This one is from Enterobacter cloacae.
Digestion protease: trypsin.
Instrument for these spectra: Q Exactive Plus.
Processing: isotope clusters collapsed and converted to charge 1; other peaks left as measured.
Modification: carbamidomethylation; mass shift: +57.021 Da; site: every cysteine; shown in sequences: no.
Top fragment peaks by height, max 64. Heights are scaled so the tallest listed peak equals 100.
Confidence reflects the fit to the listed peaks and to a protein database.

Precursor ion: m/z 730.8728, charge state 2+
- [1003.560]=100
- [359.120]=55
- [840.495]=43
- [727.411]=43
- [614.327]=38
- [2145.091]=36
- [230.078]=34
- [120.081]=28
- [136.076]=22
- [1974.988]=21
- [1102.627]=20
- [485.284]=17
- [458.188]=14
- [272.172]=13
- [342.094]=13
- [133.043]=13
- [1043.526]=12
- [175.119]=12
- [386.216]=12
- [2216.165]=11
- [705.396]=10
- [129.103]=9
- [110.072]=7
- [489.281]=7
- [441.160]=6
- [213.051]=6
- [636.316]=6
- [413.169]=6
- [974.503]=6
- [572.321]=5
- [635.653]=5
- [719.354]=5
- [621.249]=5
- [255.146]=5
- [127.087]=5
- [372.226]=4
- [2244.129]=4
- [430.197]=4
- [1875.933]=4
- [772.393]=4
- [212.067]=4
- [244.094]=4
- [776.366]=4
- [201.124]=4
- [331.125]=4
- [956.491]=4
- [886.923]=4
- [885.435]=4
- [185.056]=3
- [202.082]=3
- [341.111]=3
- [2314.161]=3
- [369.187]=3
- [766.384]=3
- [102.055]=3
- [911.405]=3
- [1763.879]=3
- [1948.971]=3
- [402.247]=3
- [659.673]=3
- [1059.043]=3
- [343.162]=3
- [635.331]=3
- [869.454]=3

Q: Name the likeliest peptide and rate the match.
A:
* DNEVYLIEVNPR	almost certain

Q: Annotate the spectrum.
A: [(175.119, "y1"), (272.172, "y2"), (386.216, "y3"), (485.284, "y4"), (614.327, "y5"), (727.411, "y6"), (840.495, "y7"), (1003.560, "y8"), (1102.627, "y9"), (230.078, "b2"), (359.120, "b3"), (458.188, "b4"), (621.249, "b5"), (255.146, "y2-NH3"), (369.187, "y3-NH3"), (212.067, "b2-H2O"), (213.051, "b2-NH3"), (341.111, "b3-H2O"), (342.094, "b3-NH3"), (441.160, "b4-NH3"), (202.082, "a2"), (331.125, "a3"), (430.197, "a4"), (244.094, "internal NE"), (343.162, "internal NEV"), (102.055, "immonium E"), (136.076, "immonium Y")]

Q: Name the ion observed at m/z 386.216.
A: The ion at m/z 386.216 is y3, corresponding to the last 3 residues (NPR), charge 1+.